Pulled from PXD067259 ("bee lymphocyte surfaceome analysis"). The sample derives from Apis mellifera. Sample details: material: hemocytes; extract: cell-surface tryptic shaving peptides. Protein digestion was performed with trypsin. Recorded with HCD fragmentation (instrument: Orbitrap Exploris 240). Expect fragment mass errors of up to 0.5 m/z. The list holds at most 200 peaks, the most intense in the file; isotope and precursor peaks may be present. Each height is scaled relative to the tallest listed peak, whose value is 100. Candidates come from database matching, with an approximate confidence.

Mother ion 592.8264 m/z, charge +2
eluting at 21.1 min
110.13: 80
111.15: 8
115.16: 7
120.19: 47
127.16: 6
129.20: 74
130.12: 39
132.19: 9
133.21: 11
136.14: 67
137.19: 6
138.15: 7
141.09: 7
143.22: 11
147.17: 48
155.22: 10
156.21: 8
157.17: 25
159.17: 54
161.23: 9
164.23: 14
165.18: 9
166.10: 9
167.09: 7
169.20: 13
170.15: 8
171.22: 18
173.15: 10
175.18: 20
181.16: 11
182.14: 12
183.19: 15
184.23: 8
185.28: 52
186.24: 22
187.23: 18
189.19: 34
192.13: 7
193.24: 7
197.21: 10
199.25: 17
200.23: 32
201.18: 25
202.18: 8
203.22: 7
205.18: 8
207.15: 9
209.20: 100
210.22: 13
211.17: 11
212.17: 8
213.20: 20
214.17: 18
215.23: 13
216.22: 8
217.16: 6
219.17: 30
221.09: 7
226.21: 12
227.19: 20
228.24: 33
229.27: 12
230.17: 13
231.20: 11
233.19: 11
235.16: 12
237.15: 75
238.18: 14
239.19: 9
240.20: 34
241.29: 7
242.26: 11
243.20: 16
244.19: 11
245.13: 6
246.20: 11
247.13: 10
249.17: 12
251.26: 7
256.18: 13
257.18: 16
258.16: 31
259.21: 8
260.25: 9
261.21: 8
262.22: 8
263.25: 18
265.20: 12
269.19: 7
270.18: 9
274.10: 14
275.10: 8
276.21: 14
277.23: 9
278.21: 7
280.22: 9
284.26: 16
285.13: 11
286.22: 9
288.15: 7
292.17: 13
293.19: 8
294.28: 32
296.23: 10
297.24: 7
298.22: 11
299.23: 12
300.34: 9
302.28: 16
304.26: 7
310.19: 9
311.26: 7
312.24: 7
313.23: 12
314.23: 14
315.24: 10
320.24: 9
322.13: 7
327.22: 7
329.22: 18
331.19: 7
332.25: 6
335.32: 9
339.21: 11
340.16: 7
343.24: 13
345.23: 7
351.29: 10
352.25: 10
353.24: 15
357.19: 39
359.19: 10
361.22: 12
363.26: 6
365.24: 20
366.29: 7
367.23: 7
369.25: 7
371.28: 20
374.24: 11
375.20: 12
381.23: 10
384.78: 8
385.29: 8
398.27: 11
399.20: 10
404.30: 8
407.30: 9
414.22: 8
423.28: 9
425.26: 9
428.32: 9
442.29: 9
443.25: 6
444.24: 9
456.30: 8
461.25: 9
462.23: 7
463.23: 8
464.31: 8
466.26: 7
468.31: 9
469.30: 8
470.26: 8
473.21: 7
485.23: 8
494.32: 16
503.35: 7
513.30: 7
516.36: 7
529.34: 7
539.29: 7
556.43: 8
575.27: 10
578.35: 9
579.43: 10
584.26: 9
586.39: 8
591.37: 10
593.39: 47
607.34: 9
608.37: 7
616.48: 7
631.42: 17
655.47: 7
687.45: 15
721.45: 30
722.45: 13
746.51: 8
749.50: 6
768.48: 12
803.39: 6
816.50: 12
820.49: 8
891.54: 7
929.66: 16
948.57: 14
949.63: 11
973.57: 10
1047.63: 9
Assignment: HVGEAINVAFK
Confidence in the match: 98%
Calculated monoisotopic mass: 1183.6350 Da
Precursor mass error: +2.8 ppm
Backbone bonds with an ion: 9 of 10
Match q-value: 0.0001
From protein: Haloacid dehalogenase-like hydrolase domain-containing 5 (410690, A0A7M7R6L4)
Location: 379-389
Protein's organism: Apis mellifera
Order not fixed by the main ion series: G3-E4
Fragment matches: 120.19 = F immonium | 129.20 = y1-H2O | 147.17 = y1 | 209.20 = a2 | 219.17 = b2-H2O | 237.15 = b2 | 276.21 = b3-H2O or y2-H2O | 294.28 = y2 | 365.24 = y3 | 366.29 = y3 13C | 423.28 = b4 | 464.31 = y4 | 494.32 = b5 | 578.35 = y5 | 607.34 = b6 | 721.45 = b7 | 722.45 = b7 13C | 803.39 = b8-NH3 | 820.49 = b8 | 948.57 = y9 | 949.63 = y9 13C | 1047.63 = y10